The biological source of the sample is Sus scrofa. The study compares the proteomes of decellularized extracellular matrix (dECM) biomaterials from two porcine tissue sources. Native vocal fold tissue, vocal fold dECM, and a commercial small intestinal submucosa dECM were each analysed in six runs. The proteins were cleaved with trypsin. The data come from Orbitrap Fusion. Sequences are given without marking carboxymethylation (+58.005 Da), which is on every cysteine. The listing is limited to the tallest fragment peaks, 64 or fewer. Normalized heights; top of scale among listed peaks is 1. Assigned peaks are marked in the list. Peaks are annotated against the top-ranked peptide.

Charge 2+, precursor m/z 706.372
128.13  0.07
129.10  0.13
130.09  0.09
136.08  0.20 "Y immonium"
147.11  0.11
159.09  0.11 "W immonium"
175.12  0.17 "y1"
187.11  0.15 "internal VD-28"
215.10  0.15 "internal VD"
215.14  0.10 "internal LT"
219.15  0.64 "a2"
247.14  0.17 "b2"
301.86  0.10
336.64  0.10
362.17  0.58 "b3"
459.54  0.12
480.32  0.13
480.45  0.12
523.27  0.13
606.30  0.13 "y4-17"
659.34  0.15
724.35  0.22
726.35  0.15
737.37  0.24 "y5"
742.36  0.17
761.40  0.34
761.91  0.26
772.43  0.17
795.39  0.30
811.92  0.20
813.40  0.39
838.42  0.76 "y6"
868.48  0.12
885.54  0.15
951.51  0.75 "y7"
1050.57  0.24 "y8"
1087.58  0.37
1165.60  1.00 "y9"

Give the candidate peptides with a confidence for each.
FVDVLTNWYVR
Probability correct: 0.99